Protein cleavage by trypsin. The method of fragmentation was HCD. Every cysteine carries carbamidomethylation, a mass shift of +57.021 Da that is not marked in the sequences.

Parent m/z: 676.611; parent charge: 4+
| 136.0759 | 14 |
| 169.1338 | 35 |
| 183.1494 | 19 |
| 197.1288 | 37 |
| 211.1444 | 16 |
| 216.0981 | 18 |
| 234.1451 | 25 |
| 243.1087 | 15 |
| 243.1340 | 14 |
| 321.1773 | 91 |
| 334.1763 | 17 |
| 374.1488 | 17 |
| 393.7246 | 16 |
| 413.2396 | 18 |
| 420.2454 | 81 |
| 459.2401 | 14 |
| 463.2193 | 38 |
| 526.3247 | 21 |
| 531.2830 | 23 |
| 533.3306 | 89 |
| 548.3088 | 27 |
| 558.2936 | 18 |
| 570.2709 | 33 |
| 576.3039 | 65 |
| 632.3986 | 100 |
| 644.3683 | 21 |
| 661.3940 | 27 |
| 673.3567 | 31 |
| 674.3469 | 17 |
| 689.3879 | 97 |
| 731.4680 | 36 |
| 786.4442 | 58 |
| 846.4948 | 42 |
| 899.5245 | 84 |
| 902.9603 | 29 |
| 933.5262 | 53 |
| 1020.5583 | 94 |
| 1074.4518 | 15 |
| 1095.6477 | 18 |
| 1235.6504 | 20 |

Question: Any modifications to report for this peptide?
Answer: No, there is none to report.

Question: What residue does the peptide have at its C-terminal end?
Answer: Residue: lysine (K).

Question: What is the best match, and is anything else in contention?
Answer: YGIEILPLPVMGGQSQSSDVVIVSSK 99%

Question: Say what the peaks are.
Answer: imm. Y (136.0759), int PV-CO (169.1338), int LP-CO (183.1494), int PV (197.1288), int LP (211.1444), int QS (216.0981), y2 (234.1451), int GGQ (243.1087), int IE (243.1340), y3 (321.1773), b3 (334.1763), int MGGQ (374.1488), int GIEI (413.2396), y4 (420.2454), b4 (463.2193), y5 (533.3306), a5 (548.3088), b5-H2O (558.2936), int PVMGGQ (570.2709), b5 (576.3039), y6 (632.3986), a6 (661.3940), y13-H2O++ (673.3567), b6 (689.3879), y7 (731.4680), b7 (786.4442), y8 (846.4948), b8 (899.5245), y18++ (902.9603), y9 (933.5262), y10 (1020.5583), b10 (1095.6477), y12 (1235.6504)

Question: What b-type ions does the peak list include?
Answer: b3, b4, b5, b6, b7, b8 and b10.

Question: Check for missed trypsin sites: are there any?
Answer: No missed cleavages.

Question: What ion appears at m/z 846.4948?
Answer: The peak at m/z 846.4948 comes from y8, that is, the last 8 residues (DVVIVSSK), charge 1+.

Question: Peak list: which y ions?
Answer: y2, y3, y4, y5, y6, y7, y8, y9, y10, y12 and y18.